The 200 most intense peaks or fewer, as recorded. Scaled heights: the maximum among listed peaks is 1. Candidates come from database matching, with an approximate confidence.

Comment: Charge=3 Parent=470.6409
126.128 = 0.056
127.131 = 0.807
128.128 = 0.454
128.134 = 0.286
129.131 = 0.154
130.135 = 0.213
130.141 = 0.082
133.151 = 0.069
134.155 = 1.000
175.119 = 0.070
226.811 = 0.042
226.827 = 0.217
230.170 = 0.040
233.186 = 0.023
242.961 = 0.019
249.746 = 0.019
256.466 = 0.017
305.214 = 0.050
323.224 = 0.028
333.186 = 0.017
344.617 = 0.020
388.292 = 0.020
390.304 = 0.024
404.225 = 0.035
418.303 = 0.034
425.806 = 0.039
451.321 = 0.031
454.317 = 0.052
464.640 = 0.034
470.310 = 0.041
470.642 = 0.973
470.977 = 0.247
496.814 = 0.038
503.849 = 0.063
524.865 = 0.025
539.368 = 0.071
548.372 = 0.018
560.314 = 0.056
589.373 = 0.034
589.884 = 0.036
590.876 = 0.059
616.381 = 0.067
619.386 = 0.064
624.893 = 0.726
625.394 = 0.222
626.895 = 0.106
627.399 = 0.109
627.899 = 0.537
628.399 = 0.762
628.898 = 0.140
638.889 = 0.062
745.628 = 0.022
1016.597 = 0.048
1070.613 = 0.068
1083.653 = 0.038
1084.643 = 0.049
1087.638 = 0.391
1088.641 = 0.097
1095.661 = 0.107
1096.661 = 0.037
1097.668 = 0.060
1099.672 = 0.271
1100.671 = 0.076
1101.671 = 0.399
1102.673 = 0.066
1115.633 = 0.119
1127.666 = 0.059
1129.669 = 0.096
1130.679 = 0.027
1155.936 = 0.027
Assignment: (+304.21)-IK(+304.21)GVATGR
ID confidence: 90%
Mods: a TMTpro tag on the N-terminus and a TMTpro tag on K2; Elemental formula: C50[13C]14H114N14[15N]4O16; Precursor error: -0.2 ppm; Intensity explained: 47%; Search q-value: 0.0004; Order taken from the database: none
Marked peaks: 175.119 -> y1, 333.186 -> y3, 404.225 -> y4, 560.314 -> y6, 496.814 -> y7^2, 418.303 -> b1, 425.806 -> b2^2, 454.317 -> b3^2, 503.849 -> b4^2, 539.368 -> b5^2, 589.884 -> b6^2, 390.304 -> a1, 464.640 -> p-H2O^3, 470.642 -> p^3, 305.214 -> tag ion, 126.128 -> reporter, 127.131 -> reporter, 128.128 -> reporter, 128.134 -> reporter, 129.131 -> reporter, 130.135 -> reporter, 130.141 -> reporter, 133.151 -> reporter, 134.155 -> reporter, 470.977 -> p^3 isotope

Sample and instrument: The digestion used trypsin. These spectra were measured on Orbitrap Fusion Lumos.